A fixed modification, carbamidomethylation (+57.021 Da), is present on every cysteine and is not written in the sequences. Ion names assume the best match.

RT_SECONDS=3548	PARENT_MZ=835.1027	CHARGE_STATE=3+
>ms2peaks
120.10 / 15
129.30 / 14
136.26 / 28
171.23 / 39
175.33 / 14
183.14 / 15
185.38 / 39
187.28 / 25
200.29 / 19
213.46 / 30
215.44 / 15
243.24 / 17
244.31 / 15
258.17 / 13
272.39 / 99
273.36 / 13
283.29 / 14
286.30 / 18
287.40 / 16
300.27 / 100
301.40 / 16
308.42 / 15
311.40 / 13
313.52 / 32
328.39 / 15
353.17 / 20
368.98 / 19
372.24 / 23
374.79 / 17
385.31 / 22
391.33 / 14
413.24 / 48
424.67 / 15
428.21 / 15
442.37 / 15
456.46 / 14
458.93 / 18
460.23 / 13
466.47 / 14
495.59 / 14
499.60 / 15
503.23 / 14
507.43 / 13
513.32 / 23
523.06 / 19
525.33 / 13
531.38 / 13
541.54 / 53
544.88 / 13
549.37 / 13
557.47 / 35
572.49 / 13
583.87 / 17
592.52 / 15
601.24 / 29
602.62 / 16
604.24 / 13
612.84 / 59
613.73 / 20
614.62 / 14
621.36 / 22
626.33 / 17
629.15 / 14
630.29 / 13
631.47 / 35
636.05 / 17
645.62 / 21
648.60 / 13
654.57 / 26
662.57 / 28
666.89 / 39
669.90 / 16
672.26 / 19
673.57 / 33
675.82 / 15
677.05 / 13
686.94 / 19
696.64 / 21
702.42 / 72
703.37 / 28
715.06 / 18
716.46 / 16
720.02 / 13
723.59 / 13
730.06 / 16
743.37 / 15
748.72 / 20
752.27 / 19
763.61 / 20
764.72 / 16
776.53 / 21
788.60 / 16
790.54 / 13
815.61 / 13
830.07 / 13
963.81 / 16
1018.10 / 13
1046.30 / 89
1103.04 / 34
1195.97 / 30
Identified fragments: 171.23 [b2], 175.33 [y1], 272.39 [a3], 300.27 [b3], 385.31 [a4], 413.24 [b4], 442.37 [a5], 503.23 [y4], 541.54 [b6], 631.47 [y5], 645.62 [b13++], 654.57 [b7], 702.42 [y6], 703.37 [y6 13C], 776.53 [y14++], 788.60 [b16++], 815.61 [y7], 1046.30 [y20++], 1103.04 [y21++], 1195.97 [y23++]
Proposed sequence: LGELGAIAQVHAENGDIIAQEQAR (prob. 99%)
PTMs: none; Elemental formula: C106H175N33O37; Calculated mass: 2502.2827 Da; Precursor mass error: +1.4 ppm; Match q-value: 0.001; Protein: Dihydropyrimidinase-related protein 3 (Dpysl3, Q62188); Residues: 188-211; Organism: Mus musculus; Cleavage: one end was not made by the enzyme; Order not shown by the fragments: G5-A6, A8-V10, H11-E13, N14-D16, E21-A23

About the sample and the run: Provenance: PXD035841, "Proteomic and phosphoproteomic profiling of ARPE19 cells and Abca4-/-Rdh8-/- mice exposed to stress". Species in the dataset: Homo sapiens and Mus musculus. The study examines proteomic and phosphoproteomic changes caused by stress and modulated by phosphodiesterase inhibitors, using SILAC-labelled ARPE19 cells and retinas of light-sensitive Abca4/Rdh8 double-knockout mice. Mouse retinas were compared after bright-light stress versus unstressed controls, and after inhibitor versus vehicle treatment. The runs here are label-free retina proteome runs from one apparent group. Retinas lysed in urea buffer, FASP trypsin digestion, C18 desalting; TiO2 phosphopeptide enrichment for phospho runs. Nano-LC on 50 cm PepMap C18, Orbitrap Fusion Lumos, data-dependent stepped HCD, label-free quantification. Experimental condition: genotype: Abca4-/-Rdh8-/- double knockout; material: retina. For digestion, trypsin was used. Acquisition: HCD on Orbitrap Fusion Lumos. Expect fragment mass errors of up to 0.5 m/z.